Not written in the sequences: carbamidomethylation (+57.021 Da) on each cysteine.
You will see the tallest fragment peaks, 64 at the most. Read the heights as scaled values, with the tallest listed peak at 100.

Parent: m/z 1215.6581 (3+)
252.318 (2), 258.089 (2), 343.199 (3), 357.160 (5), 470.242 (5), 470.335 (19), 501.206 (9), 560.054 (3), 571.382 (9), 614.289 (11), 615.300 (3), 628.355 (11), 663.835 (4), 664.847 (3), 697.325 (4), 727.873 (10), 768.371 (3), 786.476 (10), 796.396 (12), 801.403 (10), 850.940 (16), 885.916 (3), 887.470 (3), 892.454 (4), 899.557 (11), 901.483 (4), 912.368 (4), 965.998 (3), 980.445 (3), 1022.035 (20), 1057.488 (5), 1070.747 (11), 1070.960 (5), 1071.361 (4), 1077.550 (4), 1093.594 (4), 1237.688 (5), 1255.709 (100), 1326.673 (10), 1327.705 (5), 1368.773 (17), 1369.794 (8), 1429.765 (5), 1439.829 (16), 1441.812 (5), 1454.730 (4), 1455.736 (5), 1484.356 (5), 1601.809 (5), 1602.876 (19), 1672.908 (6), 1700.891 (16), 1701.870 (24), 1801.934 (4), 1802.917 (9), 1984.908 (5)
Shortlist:
- (carb)-SQNQLTVNELRQFVTQLYALPCVLSQTPLLK (prob. 99%)
Modified residues: carbamylation on the N-terminus
Calculated mass: 3643.9396 Da
Precursor error: +3.5 ppm
Intensity explained: 74%
Backbone bonds with an ion: 16 of 30
Protein match: Lysine-specific demethylase 5B (KDM5B, Q9UGL1)
Residues the ladder does not order: S1-Q4, T6-E9, L10-R11, Q16-L17, P21-V23, S25-Q26, P28-K31
Assigned peaks: [(1255.709, "y11"), (1022.035, "b17^2+"), (1602.876, "y14"), (470.335, "y4"), (1368.773, "y12"), (1439.829, "y13"), (1700.891, "b14"), (850.940, "b14^2+"), (796.396, "b7-H2O"), (614.289, "b5"), (628.355, "y11^2+"), (899.557, "y8"), (786.476, "y7"), (801.403, "b13^2+"), (1326.673, "b11"), (727.873, "b12^2+"), (501.206, "b4"), (571.382, "y5"), (1455.736, "b12 isotope"), (357.160, "int. PCV"), (1057.488, "b9"), (470.242, "int. LPCV"), (1237.688, "y11-H2O"), (1601.809, "b13"), (697.325, "b6-H2O"), (1454.730, "b12"), (1801.934, "b15"), (892.454, "b15-H2O^2+"), (663.835, "b11^2+"), (343.199, "int. QLT"), (258.089, "int. PC")]

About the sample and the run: Sample source (organism): Homo sapiens. Sample conditions: strain: U2OS; treatment: hydroxyurea; time: 2 h; extract: His10-SUMO-2 conjugate purification (denaturing). The digestion used trypsin. Fragment ions were generated by HCD.